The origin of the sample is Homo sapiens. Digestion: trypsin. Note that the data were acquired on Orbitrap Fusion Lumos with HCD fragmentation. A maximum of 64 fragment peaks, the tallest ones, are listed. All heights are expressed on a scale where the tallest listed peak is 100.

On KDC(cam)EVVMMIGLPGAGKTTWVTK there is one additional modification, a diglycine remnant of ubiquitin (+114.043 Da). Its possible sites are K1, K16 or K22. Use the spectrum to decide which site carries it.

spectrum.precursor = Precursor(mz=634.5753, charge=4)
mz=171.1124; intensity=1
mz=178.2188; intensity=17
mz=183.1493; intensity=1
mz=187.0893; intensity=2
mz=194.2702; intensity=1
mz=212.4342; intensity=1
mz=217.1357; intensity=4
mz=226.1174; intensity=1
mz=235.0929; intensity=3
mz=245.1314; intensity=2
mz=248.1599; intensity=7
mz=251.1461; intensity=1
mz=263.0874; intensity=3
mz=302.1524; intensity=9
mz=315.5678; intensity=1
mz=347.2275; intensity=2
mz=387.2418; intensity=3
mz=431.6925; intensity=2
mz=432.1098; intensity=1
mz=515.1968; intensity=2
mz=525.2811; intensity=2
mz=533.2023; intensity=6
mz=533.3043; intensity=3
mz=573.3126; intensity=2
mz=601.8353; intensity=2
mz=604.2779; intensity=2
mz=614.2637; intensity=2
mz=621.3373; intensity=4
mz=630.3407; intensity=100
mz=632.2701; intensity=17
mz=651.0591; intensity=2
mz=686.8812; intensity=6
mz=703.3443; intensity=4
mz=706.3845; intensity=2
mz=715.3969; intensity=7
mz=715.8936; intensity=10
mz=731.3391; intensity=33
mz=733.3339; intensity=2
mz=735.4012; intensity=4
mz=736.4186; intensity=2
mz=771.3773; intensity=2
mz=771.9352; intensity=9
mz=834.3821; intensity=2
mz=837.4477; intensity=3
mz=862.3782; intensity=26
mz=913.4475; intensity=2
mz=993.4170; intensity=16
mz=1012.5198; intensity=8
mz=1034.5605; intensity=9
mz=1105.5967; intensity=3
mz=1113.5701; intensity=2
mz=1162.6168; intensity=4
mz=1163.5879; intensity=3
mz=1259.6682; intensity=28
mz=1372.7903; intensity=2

Result: site K16, KDC(cam)EVVMMIGLPGAGK(gg)TTWVTK. Looking at y2+ at 248.1599, y4+ at 533.3043 and y6+ at 735.4012, the match is with K16, not with K22. It is K16, and not K1, that fits b6+ at 731.3391, b7+ at 862.3782 and y11+ at 1259.6682.

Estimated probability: 99%
Assignments:
248.1599 → y2+
347.2275 → y3+
533.3043 → y4+
735.4012 → y6+
1034.5605 → y8+
1105.5967 → y9+
1162.6168 → y10+
1259.6682 → y11+
630.3407 → y11++
686.8812 → y12++
715.3969 → y13++
771.9352 → y14++
837.4477 → y15++
533.2023 → b4+
632.2701 → b5+
731.3391 → b6+
862.3782 → b7+
431.6925 → b7++
993.4170 → b8+
621.3373 → y11-H2O++
706.3845 → y13-H2O++
226.1174 → b2-H2O+
515.1968 → b4-H2O+
614.2637 → b5-H2O+
604.2779 → a5+
703.3443 → a6+
834.3821 → a7+
171.1124 → internal IG
217.1357 → internal MI-CO
235.0929 → internal MM-CO
245.1314 → internal MI
263.0874 → internal MM
302.1524 → internal MIG
715.8936 → y13++ isotope